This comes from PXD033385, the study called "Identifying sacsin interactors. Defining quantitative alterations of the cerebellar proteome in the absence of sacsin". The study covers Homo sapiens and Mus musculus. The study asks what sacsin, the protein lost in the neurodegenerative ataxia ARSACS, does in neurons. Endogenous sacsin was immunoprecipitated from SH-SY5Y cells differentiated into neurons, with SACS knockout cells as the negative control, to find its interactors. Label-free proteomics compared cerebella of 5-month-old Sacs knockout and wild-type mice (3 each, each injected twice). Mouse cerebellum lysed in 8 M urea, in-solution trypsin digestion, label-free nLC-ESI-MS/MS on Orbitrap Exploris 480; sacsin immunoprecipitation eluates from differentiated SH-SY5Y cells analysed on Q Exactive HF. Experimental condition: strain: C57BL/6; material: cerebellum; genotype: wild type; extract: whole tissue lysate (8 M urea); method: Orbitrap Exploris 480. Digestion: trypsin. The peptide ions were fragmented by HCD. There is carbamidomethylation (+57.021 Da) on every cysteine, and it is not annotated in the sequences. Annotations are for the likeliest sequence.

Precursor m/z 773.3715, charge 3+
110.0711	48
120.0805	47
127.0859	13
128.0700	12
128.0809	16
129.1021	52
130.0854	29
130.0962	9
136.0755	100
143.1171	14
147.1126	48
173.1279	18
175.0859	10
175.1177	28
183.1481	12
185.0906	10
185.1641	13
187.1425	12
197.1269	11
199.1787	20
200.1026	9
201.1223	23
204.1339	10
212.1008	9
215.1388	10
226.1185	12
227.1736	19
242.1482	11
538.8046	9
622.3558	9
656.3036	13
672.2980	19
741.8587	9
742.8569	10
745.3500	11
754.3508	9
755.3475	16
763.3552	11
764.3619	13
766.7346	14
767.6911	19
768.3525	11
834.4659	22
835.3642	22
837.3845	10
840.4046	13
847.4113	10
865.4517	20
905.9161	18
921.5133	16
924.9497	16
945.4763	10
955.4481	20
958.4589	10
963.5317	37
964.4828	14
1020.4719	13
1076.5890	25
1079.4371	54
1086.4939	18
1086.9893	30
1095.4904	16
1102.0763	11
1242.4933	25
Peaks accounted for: y1 +K at 147.1126; y9++ at 538.8046; b6 at 672.2980; b7 +Y at 835.3642; b9 +ED at 1079.4371; b10 +Y at 1242.4933; b15++ at 905.9161; b16++ +V at 955.4481; b18++ +FD at 1086.4939; y1-H2O at 129.1021; y1-NH3 at 130.0854; y16-NH3++ at 958.4589; b17-NH3++ at 1020.4719; p-NH3+++ at 767.6911; imm F at 120.0805; imm Y at 136.0755; b18++ M+1 at 1086.9893
First choice: NRDQGTYEDYLEGLRVFDK (prob. 90%)
PTMs: none | Monoisotopic mass: 2317.0975 Da | Error: -2.1 ppm | Intensity explained: 43% | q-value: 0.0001 | Source protein: Myosin light chain 6B (Myl6b, Q8CI43) | Residues: 136-154 | Order taken from the database: N1-T6, E8-D9, L11-R15, F17-D18